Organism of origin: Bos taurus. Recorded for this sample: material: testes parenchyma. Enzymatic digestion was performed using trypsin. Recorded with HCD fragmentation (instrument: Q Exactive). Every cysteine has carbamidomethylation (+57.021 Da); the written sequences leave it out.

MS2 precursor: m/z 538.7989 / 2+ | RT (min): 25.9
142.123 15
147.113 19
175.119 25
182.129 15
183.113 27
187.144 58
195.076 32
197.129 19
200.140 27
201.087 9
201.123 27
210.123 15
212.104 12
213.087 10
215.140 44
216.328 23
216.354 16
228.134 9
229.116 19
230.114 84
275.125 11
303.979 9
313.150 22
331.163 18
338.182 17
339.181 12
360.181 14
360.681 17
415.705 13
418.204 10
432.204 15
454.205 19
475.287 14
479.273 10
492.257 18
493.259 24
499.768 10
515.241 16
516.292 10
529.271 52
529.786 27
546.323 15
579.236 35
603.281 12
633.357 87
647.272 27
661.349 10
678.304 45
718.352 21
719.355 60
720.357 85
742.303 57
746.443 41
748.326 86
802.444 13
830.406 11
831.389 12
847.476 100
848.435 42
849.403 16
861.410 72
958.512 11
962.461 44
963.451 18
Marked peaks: 147.113 y1; 475.287 y4; 546.323 y5; 633.357 y6; 746.443 y7; 230.114 b2; 331.163 b3; 958.512 y9-NH3; 479.273 y9-H2O^2; 212.104 b2-H2O; 213.087 b2-NH3; 313.150 b3-H2O
Peptide call: TQTISATQVK, probability 99%
Mods: none
Theoretical neutral mass: 1075.5873 Da
Precursor mass error: -3.8 ppm
Bond coverage: 6 of 9
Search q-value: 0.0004
Source protein: Exosome complex component RRP45 (EXOSC9, Q3SWZ4)
Protein positions: 414-423
Protein's organism: Bos taurus
Order not fixed by the main ion series: T1-Q2, T7-V9